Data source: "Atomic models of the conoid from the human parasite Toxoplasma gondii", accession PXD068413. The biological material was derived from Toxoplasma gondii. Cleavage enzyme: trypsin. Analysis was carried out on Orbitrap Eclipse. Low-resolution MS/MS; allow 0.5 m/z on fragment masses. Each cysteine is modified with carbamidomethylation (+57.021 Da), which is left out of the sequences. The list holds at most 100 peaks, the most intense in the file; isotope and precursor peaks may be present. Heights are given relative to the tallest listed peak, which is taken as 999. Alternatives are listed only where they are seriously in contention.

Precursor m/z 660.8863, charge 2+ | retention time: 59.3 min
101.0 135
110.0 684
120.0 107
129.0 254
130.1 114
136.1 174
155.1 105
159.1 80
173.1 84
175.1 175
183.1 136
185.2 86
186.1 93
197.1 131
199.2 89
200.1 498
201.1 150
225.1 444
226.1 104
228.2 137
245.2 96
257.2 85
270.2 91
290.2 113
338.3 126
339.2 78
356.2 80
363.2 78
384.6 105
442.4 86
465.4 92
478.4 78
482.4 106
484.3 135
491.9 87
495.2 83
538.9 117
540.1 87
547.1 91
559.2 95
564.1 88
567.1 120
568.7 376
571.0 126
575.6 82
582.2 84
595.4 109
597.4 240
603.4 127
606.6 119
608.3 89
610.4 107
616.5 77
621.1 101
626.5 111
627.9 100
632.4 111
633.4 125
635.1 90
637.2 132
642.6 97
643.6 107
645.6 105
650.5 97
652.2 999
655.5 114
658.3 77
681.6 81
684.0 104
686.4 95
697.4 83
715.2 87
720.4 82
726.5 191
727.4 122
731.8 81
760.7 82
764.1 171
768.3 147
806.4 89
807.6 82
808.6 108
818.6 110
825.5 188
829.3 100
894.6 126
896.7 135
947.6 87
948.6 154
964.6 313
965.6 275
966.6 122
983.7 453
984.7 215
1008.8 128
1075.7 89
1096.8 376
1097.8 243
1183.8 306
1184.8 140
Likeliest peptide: HSISAVELPVLR, probability 99%
Modifications: none; Calculated monoisotopic mass: 1319.7561 Da; Explained intensity: 32%; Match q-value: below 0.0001; Source protein: Uncharacterized protein (TGME49_292950, A0A125YMU5); Species: Toxoplasma gondii; Observed mass: 1319.758 Da
Labelled peaks: y1 at 175.1 | y4 at 484.3 | y5 at 597.4 | y6 at 726.5 | y7 at 825.5 | y8 at 896.7 | y9 at 983.7 | y10 at 1096.8 | y11 at 1183.8 | b2 at 225.1 | b3 at 338.3 | b6 at 595.4 | y2-H2O at 270.2 | b5-H2O at 478.4 | a2 at 197.1 | prec-H2O++ at 652.2 | y9 M+1 at 984.7 | y10 M+1 at 1097.8 | y11 M+1 at 1184.8